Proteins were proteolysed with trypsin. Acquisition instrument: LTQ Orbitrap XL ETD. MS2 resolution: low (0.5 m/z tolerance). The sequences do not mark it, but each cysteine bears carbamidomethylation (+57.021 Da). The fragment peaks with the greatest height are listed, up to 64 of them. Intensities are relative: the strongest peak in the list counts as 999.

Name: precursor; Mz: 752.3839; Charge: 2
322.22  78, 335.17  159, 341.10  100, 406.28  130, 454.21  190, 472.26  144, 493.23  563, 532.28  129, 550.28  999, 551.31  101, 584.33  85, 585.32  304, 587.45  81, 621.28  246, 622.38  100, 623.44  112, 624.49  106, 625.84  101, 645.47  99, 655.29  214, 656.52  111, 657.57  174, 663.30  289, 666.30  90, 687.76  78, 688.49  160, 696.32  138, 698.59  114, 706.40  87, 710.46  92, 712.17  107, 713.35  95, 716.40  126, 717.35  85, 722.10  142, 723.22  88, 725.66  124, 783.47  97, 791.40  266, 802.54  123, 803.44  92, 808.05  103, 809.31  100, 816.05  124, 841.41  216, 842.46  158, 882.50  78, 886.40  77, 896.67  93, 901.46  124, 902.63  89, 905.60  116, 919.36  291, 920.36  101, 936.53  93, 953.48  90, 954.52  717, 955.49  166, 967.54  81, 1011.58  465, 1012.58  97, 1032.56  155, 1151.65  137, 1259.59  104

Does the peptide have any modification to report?
Yes, this peptide has acetylation on the N-terminus.

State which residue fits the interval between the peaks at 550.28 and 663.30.
Subtraction gives 113.02, which matches the residue mass of leucine or isoleucine (L/I) (113.08).

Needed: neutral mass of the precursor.
1502.753 Da, i.e. (m/z − 1.00728) × 2.

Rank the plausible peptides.
(+42.01)-SAGTLLQQIGSACR
Estimated confidence: 0.99

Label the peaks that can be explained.
y5 550.28; b9 954.52; y4 493.23; b10 1011.58; b6 585.32; y8 919.36; y6 663.30; y7 791.40; b8 841.41; b5-H2O 454.21; b9 M+1 955.49; y2 335.17; y9 1032.56; b5 472.26; b7-NH3 696.32; b12-H2O 1151.65; y3 406.28; y5-H2O 532.28; y8-H2O 901.46; y5 M+1 551.31; y8 M+1 920.36; b4-H2O 341.10; b10 M+1 1012.58; b9-H2O 936.53; y8-H2O M+1 902.63; y13++ 687.76

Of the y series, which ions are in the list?
y2, y3, y4, y5, y6, y7, y8, y9 and y13.

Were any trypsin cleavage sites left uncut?
It has none.